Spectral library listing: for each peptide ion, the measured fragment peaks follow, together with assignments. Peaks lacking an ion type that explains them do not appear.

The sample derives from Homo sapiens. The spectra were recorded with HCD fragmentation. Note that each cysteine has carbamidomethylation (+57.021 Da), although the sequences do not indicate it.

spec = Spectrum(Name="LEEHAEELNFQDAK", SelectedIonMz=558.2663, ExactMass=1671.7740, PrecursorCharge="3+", masses=[110.072, 120.081, 129.103, 130.087, 147.113, 200.140, 209.104, 215.140, 218.151, 228.135, 234.125, 243.135, 249.099, 262.120, 267.109, 276.135, 315.130, 315.165, 320.136, 333.177, 338.146, 378.142, 391.163, 396.152, 419.684, 443.223, 444.212, 461.236, 467.187, 509.237, 552.279, 580.274, 608.305, 691.307, 705.320, 709.318, 722.347, 810.370, 820.357, 835.434, 838.359, 947.450, 951.448, 964.477, 1065.489, 1147.523, 1164.563], heights=[28, 50, 40, 17, 21, 12, 14, 43, 74, 6, 16, 23, 24, 12, 27, 7, 12, 6, 13, 38, 12, 21, 19, 16, 6, 16, 27, 34, 25, 19, 11, 21, 76, 6, 25, 29, 87, 13, 7, 15, 100, 11, 16, 5, 14, 7, 12], assignment=["imm. H", "imm. F", "y1-H2O", "y1-NH3", "y1", "y2-H2O", "int. HA", "a2", "y2", "int. LN", "int. NF-CO", "b2", "int. EH-H2O", "int. NF", "int. EH", "int. FQ", "int. QDA", "y3-H2O", "int. EHA-H2O", "y3", "int. EHA", "int. EEH-H2O", "int. FQD", "int. EEH", "b7^2+", "y4-H2O", "y4-NH3", "y4", "int. EEHA", "b4", "a5", "b5", "y5", "b6-H2O", "y6-NH3", "b6", "y6", "a7", "b7-H2O", "y7", "b7", "y8-NH3", "b8", "y8", "b9", "y10-NH3", "y10"])
Estimated probability: 0.99

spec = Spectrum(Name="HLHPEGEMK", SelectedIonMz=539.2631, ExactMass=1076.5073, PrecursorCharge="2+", masses=[110.072, 129.103, 130.087, 147.114, 223.156, 227.104, 235.120, 251.151, 260.144, 261.125, 278.154, 284.125, 370.200, 388.211, 400.692, 413.169, 414.187, 464.219, 544.211, 575.253, 593.263, 672.306, 690.316, 800.374, 809.374, 827.373, 931.404, 940.463], heights=[52, 34, 13, 24, 79, 12, 13, 95, 4, 15, 38, 10, 100, 10, 4, 20, 7, 26, 12, 5, 20, 12, 92, 17, 29, 34, 5, 10], assignment=["imm. H", "y1-H2O", "y1-NH3", "y1", "a2", "int. PE", "int. HP", "b2", "y2-H2O", "y2-NH3", "y2", "int. PEG", "b3-H2O", "b3", "b7^2+", "int. PEGE", "y7^2+", "y4", "int. PEGEM", "y5-H2O", "y5", "y6-H2O", "y6", "b7", "y7-H2O", "y7", "b8", "y8"])
Estimated probability: 0.99

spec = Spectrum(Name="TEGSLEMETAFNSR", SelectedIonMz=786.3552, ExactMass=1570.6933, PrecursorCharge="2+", masses=[120.081, 175.120, 203.103, 213.088, 231.098, 243.133, 262.151, 270.110, 288.121, 357.142, 375.150, 376.196, 470.225, 523.266, 594.304, 695.351, 807.371, 824.396, 955.439, 1066.470, 1084.476, 1197.566, 1341.613], heights=[5, 11, 36, 23, 40, 8, 8, 10, 9, 21, 8, 10, 8, 43, 27, 81, 6, 81, 100, 11, 80, 26, 24], assignment=["imm. F", "y1", "a2", "b2-H2O", "b2", "int. LE", "y2", "b3-H2O", "b3", "b4-H2O", "b4", "y3", "b5-H2O", "y4", "y5", "y6", "y7-NH3", "y7", "y8", "y9-H2O", "y9", "y10", "y12"])
Estimated probability: 0.99

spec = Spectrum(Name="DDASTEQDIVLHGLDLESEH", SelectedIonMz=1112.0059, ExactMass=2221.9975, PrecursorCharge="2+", masses=[110.072, 156.078, 195.089, 201.125, 203.068, 213.161, 229.120, 231.063, 231.099, 251.152, 267.109, 285.119, 286.143, 302.098, 372.154, 423.204, 614.277, 729.306, 844.293, 881.403, 899.416, 996.967, 1036.482, 1149.570, 1248.631, 1324.602], heights=[68, 100, 6, 7, 7, 6, 6, 26, 9, 6, 10, 6, 8, 10, 51, 11, 59, 14, 11, 35, 72, 10, 73, 48, 34, 10], assignment=["imm. H", "y1", "int. HG", "int. DI-CO", "a2", "int. IV", "int. DI", "b2", "int. TE", "int. LH", "y2-H2O", "y2", "int. GLD", "b3", "y3", "int. HGLD", "y5", "y6", "b8-H2O", "y8-H2O", "y8", "y18^2+", "y9", "y10", "y11", "b12"])
Estimated probability: 0.99

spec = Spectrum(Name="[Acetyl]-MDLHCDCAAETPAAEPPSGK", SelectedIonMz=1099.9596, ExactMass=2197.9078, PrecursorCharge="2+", masses=[110.071, 169.097, 186.123, 195.112, 204.134, 240.134, 242.112, 251.149, 282.145, 289.084, 291.166, 298.096, 339.165, 369.177, 370.207, 374.173, 388.219, 467.260, 485.271, 511.234, 526.205, 539.227, 596.303, 614.311, 685.347, 699.257, 756.380, 814.286, 853.440, 946.322, 954.486, 974.315, 1045.351, 1116.389, 1154.557, 1245.431, 1328.468, 1346.477, 1714.641], heights=[10, 2, 1, 2, 2, 3, 1, 2, 4, 3, 3, 2, 2, 4, 2, 1, 18, 6, 100, 3, 1, 9, 5, 2, 2, 6, 1, 6, 7, 3, 3, 6, 8, 9, 2, 12, 6, 8, 4], assignment=["imm. H", "int. PA", "y2-H2O", "int. PP", "y2", "int. PAA", "int. PSG", "int. LH", "int. PPS", "b2", "y3", "int. HC", "int. PPSG", "int. PAAE", "y4-H2O", "a3", "y4", "y5-H2O", "y5", "a4", "int. DLHC", "b4", "y6-H2O", "y6", "y7", "b5", "y8", "b6", "y9", "a7", "y10", "b7", "b8", "b9", "y12", "b10", "b11-H2O", "b11", "b15"])
Estimated probability: 0.99

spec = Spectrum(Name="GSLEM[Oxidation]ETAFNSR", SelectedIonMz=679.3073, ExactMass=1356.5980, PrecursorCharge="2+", masses=[120.082, 158.093, 175.119, 240.135, 243.136, 259.076, 262.153, 277.086, 359.168, 376.196, 523.264, 594.304, 695.352, 806.385, 824.393, 907.432, 971.428, 1036.475], heights=[13, 6, 25, 47, 9, 35, 24, 10, 8, 34, 75, 82, 100, 26, 73, 58, 29, 28], assignment=["imm. F", "y1-NH3", "y1", "b3-H2O", "int. LE", "int. EM[Oxidation]-H2O", "y2", "int. EM[Oxidation]", "y3-NH3", "y3", "y4", "y5", "y6", "y7-H2O", "y7", "y8-CH4SO", "y8", "y9-CH4SO"])
Estimated probability: 0.99